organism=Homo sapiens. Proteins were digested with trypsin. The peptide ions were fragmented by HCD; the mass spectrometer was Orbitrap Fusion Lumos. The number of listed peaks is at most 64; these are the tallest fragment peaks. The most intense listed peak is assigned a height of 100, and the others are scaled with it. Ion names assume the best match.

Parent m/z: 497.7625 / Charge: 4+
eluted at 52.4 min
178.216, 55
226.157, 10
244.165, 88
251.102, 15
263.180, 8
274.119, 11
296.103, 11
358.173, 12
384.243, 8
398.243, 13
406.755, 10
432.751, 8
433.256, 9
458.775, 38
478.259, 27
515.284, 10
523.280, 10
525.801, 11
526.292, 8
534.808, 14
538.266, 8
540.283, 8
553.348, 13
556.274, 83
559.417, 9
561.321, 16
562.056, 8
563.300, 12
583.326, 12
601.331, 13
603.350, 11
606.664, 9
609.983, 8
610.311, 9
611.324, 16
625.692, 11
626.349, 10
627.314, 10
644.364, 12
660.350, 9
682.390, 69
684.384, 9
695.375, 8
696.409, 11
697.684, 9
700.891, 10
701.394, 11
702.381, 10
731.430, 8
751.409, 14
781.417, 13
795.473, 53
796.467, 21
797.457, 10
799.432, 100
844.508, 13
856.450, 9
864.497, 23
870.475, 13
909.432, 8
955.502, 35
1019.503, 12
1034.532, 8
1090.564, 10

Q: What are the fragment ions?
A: 244.165 (y2+); 601.331 (y4+); 702.381 (y5+); 799.432 (y6+); 870.475 (y7+); 553.348 (b5+); 682.390 (b6+); 795.473 (b7+); 398.243 (b7++); 955.502 (b8+); 478.259 (b8++); 226.157 (y2-H2O+); 583.326 (y4-H2O+); 781.417 (y6-H2O+); 556.274 (internal-PTK[+114.0429]D)

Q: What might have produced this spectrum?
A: VSRPLELC[+57.0215]YAPTK[+114.0429]DPK
ID confidence: very strong, 99%

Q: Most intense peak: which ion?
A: The peak at m/z 799.432 belongs to y6+, i.e. the last 6 residues (PTKDPK), charge 1+.

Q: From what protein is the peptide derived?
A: E3 ubiquitin-protein ligase RING1 (RING1, Q06587), residues 391 to 406.